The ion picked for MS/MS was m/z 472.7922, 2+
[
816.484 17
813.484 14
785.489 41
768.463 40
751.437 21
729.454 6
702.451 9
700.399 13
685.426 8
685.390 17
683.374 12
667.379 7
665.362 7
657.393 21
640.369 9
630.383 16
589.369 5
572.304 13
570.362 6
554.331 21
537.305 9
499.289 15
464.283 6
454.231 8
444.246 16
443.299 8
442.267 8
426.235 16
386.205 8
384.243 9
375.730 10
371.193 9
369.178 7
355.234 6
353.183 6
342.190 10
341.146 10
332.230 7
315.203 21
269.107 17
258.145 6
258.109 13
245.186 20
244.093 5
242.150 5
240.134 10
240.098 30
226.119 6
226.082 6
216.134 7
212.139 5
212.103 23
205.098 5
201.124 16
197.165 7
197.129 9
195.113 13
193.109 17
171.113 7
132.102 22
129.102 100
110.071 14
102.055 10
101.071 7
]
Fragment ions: y1 +L at 132.102, y2 +L at 245.186, y5 +KEQ at 630.383, y6 +V at 729.454, y7 +S at 816.484, b2 +KS at 216.134, b3 +V at 315.203, b4 +K at 443.299, b6 +EQ at 700.399, b7 +L at 813.484, y3-18 at 355.234, b5-18 at 554.331, b6-17 at 683.374, b6-17^2 at 342.190, a7 at 785.489, prec-17^2 at 464.283, internal-EQL-18 at 353.183, internal-EQL at 371.193, internal-KEQ at 386.205, internal-SVKE at 444.246, internal-KEQL at 499.289, Imm-Q at 101.071, Imm-E at 102.055
Rank 1: KSVKEQLL, 0.99
PTMs: none | Calculated mass: 943.5702 Da | Explained intensity: 36% | Bonds covered: 6 of 7 | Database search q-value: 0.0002 | Source protein: Pumilio domain-containing protein 12 (puf-12, Q09622) | Residues: 215-222 | Organism: Caenorhabditis elegans | Neutral mass: 943.570 Da | Termini: one end was not made by the enzyme

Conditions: Sample origin: Caenorhabditis elegans. Sample details: strain: syp-4::ha(ie29); gfp::cosa-1(meIs8); genotype: HA-tagged SYP-4, GFP-tagged COSA-1; material: meiotic nuclei from germline; time: young adult (48 hours after L1); medium: peptone-enriched nematode growth medium with E. coli OP50; treatment: bait: anti-HA antibody (SYP-4::HA); extract: anti-HA immunoprecipitation, in-gel digestion. The digesting enzyme was chymotrypsin.